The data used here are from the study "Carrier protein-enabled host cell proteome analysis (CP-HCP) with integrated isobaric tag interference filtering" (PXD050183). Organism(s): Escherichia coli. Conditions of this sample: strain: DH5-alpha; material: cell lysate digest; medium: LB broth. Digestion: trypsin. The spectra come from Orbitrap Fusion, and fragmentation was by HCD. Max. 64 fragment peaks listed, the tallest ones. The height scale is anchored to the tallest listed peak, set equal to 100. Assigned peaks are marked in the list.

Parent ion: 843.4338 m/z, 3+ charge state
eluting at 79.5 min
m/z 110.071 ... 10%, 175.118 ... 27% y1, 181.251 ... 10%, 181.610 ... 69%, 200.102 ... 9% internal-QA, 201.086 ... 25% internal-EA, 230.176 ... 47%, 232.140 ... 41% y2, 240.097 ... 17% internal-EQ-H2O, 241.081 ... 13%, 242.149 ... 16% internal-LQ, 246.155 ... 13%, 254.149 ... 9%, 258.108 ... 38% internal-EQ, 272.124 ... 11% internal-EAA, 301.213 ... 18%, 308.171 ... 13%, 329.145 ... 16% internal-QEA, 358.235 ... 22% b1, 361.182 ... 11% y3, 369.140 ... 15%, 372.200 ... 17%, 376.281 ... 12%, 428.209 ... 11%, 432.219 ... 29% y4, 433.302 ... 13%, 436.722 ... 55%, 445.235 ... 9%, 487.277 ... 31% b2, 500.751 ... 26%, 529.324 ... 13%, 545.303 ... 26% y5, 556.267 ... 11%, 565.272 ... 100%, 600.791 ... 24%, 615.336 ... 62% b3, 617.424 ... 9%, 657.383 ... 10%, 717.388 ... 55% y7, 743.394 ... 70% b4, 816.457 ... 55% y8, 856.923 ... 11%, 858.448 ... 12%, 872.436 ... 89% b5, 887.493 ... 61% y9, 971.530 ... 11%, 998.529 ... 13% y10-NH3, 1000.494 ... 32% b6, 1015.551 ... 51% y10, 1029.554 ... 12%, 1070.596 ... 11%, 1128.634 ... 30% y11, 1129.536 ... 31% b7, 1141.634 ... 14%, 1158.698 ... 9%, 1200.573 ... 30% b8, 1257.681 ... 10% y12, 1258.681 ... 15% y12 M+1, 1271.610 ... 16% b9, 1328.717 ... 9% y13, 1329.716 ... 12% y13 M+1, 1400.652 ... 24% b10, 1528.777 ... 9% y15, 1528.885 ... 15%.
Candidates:
  [TMT6plex]-QEQQEQEAAELQAVTAIAEGR (99%)
Theoretical neutral mass: 2527.2717 Da
Precursor mass error: +3.1 ppm
Bond coverage: 19 of 20
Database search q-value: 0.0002